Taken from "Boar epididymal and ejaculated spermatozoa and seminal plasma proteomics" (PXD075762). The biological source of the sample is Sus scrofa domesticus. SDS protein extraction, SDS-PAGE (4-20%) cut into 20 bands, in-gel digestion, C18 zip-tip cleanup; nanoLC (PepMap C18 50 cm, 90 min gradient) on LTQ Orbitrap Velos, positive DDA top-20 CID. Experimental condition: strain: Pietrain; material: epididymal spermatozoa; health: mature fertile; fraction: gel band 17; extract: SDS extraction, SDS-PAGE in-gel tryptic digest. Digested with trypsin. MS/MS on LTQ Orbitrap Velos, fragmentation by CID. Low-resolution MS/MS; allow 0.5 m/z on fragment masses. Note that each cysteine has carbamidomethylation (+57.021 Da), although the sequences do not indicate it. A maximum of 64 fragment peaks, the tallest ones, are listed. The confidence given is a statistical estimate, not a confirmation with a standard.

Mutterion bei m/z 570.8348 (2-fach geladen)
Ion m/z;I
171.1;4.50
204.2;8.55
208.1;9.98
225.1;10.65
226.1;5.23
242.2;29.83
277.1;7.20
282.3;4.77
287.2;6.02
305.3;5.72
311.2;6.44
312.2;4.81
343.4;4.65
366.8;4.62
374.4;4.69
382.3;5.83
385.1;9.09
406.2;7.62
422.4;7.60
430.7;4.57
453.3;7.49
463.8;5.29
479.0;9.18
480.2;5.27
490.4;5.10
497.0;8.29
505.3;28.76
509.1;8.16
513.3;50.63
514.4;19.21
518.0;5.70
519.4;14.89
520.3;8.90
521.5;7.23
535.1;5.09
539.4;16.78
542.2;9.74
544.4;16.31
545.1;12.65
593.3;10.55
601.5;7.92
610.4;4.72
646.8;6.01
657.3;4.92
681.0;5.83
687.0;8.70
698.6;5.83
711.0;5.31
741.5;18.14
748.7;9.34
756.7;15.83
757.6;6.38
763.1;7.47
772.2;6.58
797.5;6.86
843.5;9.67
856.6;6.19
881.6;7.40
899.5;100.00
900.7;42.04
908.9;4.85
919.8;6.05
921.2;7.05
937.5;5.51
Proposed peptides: {"LQGTDIPLVGK": "near certain"}
Elemental formula: C51H89N13O16
Calculated mass: 1139.6550 Da
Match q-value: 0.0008
Protein: Zinc finger C2HC-type containing 1B (ZC2HC1B, A0A8D1DCC3)
Taxon: Sus scrofa
Neutral mass: 1139.655 Da
Peak assignments: {"899.5": "y9", "513.3": "y5", "900.7": "y9 13C", "242.2": "b2", "505.3": "y10-H2O++", "741.5": "y7", "225.1": "b2-NH3", "204.2": "y2", "881.6": "y9-H2O", "382.3": "b4-H2O", "937.5": "b9", "282.3": "b3-NH3", "610.4": "b6-H2O"}